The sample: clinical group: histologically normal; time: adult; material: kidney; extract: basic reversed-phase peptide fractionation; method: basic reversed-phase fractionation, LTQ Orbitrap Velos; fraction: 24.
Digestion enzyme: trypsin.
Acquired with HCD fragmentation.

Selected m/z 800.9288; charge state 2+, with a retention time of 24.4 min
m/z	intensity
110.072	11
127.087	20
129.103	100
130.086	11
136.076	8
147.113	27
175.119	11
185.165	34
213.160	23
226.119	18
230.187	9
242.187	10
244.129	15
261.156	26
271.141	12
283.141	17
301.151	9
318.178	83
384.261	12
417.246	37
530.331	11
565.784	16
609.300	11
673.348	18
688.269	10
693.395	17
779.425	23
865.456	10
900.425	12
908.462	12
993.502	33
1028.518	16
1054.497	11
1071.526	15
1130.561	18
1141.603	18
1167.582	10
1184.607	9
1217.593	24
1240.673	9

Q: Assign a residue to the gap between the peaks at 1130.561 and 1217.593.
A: For a gap of 87.032, the match is serine (S), with residue mass 87.032.

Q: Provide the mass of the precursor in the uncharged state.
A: In daltons, 1599.843, from (m/z − 1.00728) × 2.

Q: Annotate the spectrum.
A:
mz,ion
110.072,imm H
129.103,y1-H2O
130.086,y1-NH3
136.076,imm Y
147.113,y1
185.165,int LV-CO
213.160,int LV
242.187,int LK
244.129,y2-NH3
261.156,y2
271.141,int VGN
301.151,y3-NH3
318.178,y3
384.261,b3
417.246,y4
530.331,y5
565.784,y10++
609.300,y11++
673.348,y12++
693.395,y6
908.462,b8
993.502,y9
1054.497,b9-NH3
1071.526,b9
1130.561,y10
1167.582,b10-NH3
1184.607,b10
1217.593,y11

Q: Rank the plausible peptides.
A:
1. [Carbamyl]-VLKSHGQDYLVGNK (0.99)

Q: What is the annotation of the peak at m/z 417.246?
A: m/z 417.246 is due to y4, that is, the last 4 residues (VGNK), charge 1+.